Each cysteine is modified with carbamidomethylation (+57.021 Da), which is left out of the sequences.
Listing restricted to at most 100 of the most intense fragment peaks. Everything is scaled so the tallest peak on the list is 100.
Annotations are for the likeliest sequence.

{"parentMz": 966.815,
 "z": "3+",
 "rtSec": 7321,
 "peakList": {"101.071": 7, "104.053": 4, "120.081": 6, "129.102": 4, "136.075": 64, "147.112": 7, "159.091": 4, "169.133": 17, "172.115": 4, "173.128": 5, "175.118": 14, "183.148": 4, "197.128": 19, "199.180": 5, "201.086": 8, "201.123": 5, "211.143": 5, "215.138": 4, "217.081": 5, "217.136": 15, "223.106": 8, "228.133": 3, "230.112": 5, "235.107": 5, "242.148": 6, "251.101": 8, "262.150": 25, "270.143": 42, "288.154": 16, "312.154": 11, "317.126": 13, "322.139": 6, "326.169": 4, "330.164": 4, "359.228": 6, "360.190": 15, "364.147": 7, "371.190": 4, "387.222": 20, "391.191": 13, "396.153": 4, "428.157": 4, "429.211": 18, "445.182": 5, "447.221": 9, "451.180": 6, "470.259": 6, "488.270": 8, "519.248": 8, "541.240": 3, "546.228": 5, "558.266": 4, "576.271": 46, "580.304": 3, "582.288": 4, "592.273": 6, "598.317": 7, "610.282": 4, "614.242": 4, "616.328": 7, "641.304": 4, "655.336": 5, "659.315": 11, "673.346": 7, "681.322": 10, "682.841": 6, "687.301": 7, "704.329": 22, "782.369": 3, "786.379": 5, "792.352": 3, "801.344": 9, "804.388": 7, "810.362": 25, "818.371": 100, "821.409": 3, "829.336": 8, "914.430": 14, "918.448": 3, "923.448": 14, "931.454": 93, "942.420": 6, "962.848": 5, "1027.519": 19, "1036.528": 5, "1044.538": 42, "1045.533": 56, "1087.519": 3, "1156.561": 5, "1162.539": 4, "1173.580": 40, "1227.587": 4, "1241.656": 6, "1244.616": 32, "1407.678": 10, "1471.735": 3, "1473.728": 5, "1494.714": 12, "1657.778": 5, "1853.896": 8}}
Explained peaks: 818.371 is y(7) | 931.454 is y(8) | 136.075 is Imm-Y | 1045.533 is b(10) | 576.271 is y(5) | 1044.538 is y(9) | 270.143 is b(3)-H2O | 1173.580 is y(10) | 1244.616 is y(11) | 262.150 is y(2) | 704.329 is y(6) | 387.222 is b(4) | 197.128 is internal PV | 1027.519 is b(10)-H2O | 169.133 is internal PV-CO | 288.154 is b(3) | 360.190 is internal PVY | 914.430 is b(9)-H2O | 175.118 is y(1) | 391.191 is y(3) | 317.126 is internal QGM | 1494.714 is y(13) | 681.322 is internal PVYSYA | 1407.678 is y(12) | 801.344 is y(7)-NH3 | 447.221 is internal PVYS | 1853.896 is y(16) | 201.086 is internal AE | 223.106 is internal YS-CO | 251.101 is internal YS | 519.248 is y(4) | 488.270 is b(5) | 616.328 is b(6) | 687.301 is y(6)-NH3 | 598.317 is b(6)-H2O | 804.388 is b(8) | 364.147 is internal YAE | 673.346 is b(7) | 101.071 is Imm-Q | 359.228 is a(4) | 322.139 is internal SYA | 451.180 is internal SYAE | 242.148 is internal QI | 1241.656 is b(12) | 470.259 is b(5)-H2O | 230.112 is internal TQ | 173.128 is internal SL-CO | 1657.778 is y(14) | 201.123 is internal SL | 1156.561 is y(10)-NH3 | 445.182 is internal QGMQ | 217.081 is internal ES | 655.336 is b(7)-H2O | 211.143 is internal IP | 235.107 is internal YA | 786.379 is b(8)-H2O | 1473.728 is b(14)-H2O | 183.148 is internal IP-CO | 1227.587 is y(11)-NH3 | 610.282 is internal PVYSY | 104.053 is Imm-M | 918.448 is y(16)-H2O²⁺ | 228.133 is internal IN
Proposed peptides:
1) SSLVTQGMQIPVYSYAEIINQGQESR (0.99)
Elemental formula: C125H200N34O43S; Monoisotopic mass: 2897.4229 Da; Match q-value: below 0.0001; Neutral mass: 2897.423 Da; Order not shown by the fragments: S1-L3, Q9-I10, P11-V12

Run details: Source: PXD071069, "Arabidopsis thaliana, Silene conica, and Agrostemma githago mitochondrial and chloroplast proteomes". Recorded for this sample: organism: Arabidopsis thaliana; strain: Col-0; material: purified chloroplasts from rosette leaves; time: about 9 weeks after sowing; medium: potting mix, short day (10 h light); extract: PreOmics iST lysis, S-trap tryptic digest. Cleavage enzyme: trypsin. The instrument in this experiment was Q Exactive HF; ions were fragmented by HCD.